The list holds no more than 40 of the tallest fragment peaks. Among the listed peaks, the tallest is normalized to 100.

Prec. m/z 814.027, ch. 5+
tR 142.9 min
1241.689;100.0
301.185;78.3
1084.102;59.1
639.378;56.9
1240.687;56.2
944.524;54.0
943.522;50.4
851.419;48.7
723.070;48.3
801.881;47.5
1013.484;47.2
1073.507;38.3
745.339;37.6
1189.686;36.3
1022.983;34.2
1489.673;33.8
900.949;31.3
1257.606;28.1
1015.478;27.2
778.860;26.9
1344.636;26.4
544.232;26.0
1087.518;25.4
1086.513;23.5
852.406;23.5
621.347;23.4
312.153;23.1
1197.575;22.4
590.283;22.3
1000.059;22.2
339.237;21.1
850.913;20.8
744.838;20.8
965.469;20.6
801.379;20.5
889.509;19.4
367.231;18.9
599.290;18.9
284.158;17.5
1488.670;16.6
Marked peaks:
y3+ +PGK: 301.19
y6+ +PQI: 639.38
y11+: 1189.69
y20++: 1000.06
y22++ +PA: 1084.10
y22+++: 723.07
b11+: 1257.61
y3-NH3+: 284.16
PDV internal: 312.15
PLK internal: 339.24
Peptide: MLPAMDRPMTLPSFPDVPAGGPEVGVTLPLKPDPQIPGK
Est. probability: 0.60

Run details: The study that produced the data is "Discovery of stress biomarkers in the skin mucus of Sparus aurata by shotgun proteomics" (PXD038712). The sample under study is from Sparus aurata. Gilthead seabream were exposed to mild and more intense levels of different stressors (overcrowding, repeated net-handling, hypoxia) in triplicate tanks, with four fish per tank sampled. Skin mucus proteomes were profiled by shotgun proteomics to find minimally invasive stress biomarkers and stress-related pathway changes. The sample: material: skin mucus; treatment: hypoxia. The sample was digested using trypsin. Spectra were acquired on Q Exactive.